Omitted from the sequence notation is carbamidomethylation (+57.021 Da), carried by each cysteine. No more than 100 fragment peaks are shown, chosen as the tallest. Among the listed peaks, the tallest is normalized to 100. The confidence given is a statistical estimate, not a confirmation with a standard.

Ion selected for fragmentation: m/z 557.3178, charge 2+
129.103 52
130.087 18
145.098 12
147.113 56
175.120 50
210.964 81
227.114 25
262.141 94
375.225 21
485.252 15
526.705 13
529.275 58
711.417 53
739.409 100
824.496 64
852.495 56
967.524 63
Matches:
1) SRPSTPLLDK 90%
PTMs: none
Formula: C48H84N14O16
Precursor error: +1.9 ppm
Matched intensity: 79%
Backbone bonds with an ion: 4 of 9
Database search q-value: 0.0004
Organism: Brucella abortus
Observed mass: 1112.621 Da
Residues whose order the peaks leave open: S1-T5, P6-L7
Labelled peaks: y1 (147.11) | y2 (262.14) | y3 (375.23) | b5 (529.28) | b7 (739.41) | b8 (852.50) | b9 (967.52) | y1-H2O (129.10) | y1-NH3 (130.09) | b2-NH3 (227.11) | a7 (711.42) | a8 (824.50)

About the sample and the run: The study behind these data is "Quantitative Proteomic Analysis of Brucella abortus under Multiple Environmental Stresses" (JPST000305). Organism: Brucella abortus. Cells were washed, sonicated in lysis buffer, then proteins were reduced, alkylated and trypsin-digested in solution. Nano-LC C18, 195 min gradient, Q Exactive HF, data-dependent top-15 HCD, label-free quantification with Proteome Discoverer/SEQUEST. Sample details: strain: 104-M; material: cells. Peptides were generated by digestion with trypsin.